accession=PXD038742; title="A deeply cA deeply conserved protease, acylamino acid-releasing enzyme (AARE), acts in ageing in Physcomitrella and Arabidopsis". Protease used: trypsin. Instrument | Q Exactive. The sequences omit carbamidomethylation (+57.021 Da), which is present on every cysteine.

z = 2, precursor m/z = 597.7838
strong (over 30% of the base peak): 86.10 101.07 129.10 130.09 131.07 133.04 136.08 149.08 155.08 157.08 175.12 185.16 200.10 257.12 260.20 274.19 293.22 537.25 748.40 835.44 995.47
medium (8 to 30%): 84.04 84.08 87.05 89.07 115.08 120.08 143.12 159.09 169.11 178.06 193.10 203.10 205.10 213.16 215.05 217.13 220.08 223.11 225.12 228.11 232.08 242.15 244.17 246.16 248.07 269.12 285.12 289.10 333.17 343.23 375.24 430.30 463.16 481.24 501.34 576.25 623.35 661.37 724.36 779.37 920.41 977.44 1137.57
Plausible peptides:
#1 AGACSSCAGIIK	confident
Modified residues: only the fixed ones; Monoisotopic mass: 1193.5533 Da; Precursor error: -0.2 ppm; Intensity explained: 38%; Observed mass: 1193.553 Da
Peak assignments: y2 at 260.20; y4 at 430.30; y5 at 501.34; y6 at 661.37; y7 at 748.40; y8 at 835.44; y9 at 995.47; b3 at 200.10; y1-H2O at 129.10; a2 at 101.07; int. AGI at 242.15; int. GAC at 289.10; Imm-K-NH3 at 84.08; Imm-L/I at 86.10; Imm-C(cam) at 133.04